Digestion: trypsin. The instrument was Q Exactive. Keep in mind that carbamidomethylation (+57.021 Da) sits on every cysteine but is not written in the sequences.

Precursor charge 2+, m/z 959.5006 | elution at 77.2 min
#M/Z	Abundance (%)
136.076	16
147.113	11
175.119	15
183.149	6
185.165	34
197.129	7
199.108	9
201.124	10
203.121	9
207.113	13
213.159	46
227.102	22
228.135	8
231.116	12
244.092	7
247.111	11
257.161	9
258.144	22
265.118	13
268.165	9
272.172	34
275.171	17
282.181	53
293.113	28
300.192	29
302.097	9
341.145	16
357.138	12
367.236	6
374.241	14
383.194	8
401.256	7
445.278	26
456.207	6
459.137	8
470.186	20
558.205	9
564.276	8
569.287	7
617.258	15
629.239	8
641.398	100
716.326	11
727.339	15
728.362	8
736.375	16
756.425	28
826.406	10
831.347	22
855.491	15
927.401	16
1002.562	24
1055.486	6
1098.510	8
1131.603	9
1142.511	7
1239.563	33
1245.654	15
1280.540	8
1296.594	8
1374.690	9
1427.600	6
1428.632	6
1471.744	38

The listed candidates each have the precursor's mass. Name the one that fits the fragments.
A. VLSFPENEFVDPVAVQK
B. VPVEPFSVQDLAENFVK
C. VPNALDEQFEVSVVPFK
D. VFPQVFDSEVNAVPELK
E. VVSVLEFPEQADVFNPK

A.

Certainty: 99%
Ion assignments:
147.113: y_1
185.165: a_2
197.129: int(PV)
199.108: int(PE-CO)
201.124: int(LS)
213.159: b_2
227.102: int(PE)
228.135: int(VQ)
244.092: int(EN)
257.161: y_2-H2O
258.144: y_2-NH3
268.165: int(PVA)
275.171: y_2
282.181: b_3-H2O
300.192: b_3
341.145: int(PEN)
367.236: int(PVAV)
374.241: y_3
383.194: int(DPVA)
445.278: y_4
470.186: int(PENE)
617.258: int(PENEF)
641.398: y_6
716.326: int(PENEFV)
736.375: y_13++
756.425: y_7
855.491: y_8
1002.562: y_9
1131.603: y_10
1245.654: y_11
1374.690: y_12
1471.744: y_13